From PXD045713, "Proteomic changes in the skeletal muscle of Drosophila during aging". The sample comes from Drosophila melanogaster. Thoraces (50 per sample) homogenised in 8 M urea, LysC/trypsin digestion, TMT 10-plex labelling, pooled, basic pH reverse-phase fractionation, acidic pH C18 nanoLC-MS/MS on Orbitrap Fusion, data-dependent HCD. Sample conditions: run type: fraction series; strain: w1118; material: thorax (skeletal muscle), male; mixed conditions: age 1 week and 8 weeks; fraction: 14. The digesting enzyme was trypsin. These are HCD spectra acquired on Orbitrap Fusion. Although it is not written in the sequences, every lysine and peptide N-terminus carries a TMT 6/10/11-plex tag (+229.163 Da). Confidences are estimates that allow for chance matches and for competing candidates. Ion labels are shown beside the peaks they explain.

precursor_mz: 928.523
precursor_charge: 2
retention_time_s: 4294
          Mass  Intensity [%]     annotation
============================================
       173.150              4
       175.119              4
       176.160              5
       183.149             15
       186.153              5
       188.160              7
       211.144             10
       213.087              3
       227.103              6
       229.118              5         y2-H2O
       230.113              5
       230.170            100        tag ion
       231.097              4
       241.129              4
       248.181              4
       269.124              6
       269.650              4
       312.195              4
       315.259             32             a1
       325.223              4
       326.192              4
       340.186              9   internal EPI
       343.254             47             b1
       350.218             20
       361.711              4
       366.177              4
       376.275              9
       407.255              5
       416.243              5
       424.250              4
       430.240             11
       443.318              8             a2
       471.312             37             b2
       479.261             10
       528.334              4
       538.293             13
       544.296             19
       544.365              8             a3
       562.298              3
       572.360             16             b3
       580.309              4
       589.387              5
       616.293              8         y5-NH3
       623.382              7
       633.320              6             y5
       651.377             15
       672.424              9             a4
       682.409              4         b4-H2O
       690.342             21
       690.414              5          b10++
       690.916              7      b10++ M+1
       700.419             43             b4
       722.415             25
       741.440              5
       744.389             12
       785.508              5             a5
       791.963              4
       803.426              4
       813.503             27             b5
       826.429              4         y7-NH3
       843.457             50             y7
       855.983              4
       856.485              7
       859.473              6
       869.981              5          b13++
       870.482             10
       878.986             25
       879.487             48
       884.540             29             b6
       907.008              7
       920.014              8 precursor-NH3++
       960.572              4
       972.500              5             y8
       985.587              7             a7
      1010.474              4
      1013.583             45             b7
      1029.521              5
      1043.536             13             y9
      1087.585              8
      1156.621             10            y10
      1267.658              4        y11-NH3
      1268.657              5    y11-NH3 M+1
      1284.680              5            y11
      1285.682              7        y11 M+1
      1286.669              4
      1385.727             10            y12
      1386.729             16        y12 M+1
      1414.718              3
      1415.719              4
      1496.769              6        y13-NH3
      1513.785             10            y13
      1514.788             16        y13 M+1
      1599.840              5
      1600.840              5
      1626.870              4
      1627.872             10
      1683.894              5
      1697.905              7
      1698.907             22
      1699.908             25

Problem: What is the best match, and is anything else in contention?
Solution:
  LQTQLAEPIRETEV (confident)

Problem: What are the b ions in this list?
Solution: b1, b2, b3, b4, b5, b6, b7, b10 and b13.

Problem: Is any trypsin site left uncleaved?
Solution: Yes: after R10 (1 in all).

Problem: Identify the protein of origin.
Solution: Calcium-transporting ATPase (PMCA, Q59DP8), residues 1107 to 1120.